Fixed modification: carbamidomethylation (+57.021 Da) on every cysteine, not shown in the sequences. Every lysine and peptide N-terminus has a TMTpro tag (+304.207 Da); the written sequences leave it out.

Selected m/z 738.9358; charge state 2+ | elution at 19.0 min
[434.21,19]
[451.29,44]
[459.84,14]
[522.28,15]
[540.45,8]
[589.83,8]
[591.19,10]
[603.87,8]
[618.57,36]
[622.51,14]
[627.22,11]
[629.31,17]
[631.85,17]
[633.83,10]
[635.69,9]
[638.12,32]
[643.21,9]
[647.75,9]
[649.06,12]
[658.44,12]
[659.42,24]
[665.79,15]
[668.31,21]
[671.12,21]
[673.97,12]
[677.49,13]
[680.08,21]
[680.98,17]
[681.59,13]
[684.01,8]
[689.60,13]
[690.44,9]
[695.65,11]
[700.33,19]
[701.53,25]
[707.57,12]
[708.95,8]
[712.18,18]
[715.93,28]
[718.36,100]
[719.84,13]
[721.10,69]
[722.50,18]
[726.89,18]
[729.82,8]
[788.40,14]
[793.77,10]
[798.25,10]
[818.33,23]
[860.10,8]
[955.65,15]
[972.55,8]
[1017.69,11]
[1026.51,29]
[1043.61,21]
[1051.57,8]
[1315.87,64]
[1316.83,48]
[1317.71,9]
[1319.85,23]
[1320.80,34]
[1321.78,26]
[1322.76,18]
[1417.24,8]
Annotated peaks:
434.21 b1
451.29 y1
522.28 y2
659.42 y3
729.82 precursor-H2O^2
788.40 y4
818.33 b5
972.55 y6
1026.51 b7
1043.61 y7
Proposed sequence: EAIAEHAK
Certainty: 0.99
Modifications: only the fixed ones | Formula: C53[13C]14H111N13[15N]4O19 | Monoisotopic mass: 1475.8593 Da | Mass error: -1.5 ppm | Explained intensity: 17% | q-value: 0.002 | Organism: Homo sapiens

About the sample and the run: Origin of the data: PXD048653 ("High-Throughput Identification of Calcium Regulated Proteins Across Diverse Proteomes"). Derived from Homo sapiens. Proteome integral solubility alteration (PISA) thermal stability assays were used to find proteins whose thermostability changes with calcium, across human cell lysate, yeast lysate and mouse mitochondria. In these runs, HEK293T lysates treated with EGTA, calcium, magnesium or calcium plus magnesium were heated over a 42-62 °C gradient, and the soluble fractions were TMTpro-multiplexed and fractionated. Peptides were generated by digestion with trypsin. Fragmentation was carried out by CID, with Orbitrap Eclipse as the instrument. The fragment scans are low resolution (about ±0.5 m/z).